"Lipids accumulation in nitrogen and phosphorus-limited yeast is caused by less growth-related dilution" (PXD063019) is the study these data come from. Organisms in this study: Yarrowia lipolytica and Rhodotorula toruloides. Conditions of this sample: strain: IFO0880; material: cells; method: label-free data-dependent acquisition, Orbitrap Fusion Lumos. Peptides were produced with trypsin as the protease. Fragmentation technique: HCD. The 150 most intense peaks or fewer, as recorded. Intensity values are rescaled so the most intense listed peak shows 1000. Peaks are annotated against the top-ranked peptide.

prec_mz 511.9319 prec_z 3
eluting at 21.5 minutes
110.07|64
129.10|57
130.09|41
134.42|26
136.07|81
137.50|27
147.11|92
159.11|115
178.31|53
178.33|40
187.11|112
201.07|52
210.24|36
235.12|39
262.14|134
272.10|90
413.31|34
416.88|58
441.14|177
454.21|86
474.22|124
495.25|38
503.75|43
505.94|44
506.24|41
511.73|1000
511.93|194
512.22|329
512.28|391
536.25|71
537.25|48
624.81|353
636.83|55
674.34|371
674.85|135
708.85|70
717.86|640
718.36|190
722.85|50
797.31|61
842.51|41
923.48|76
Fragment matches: 717.86: y13++ | 674.34: y12++ | 624.81: y11++ | 511.93: p+++ | 718.36: y13++ iso1 | 674.85: y12++ iso1 | 262.14: y2 | 474.22: y4 | 159.11: a2 | 187.11: b2 | 147.11: y1 | 923.48: y8 | 708.85: y13-H2O++ | 110.07: imm H | 129.10: y1-H2O | 636.83: b12++ | 505.94: p-H2O+++ | 130.09: y1-NH3
Peptide call: VSVGMHHAIKPDDK
Probability: 0.99
Not ruled out: nothing close
Modified residues: none; Elemental formula: C66H108N20O20S; Theoretical neutral mass: 1532.7769 Da; Error: -2.0 ppm; Residues the ladder does not order: G4-H6, H7-K10, P11-D12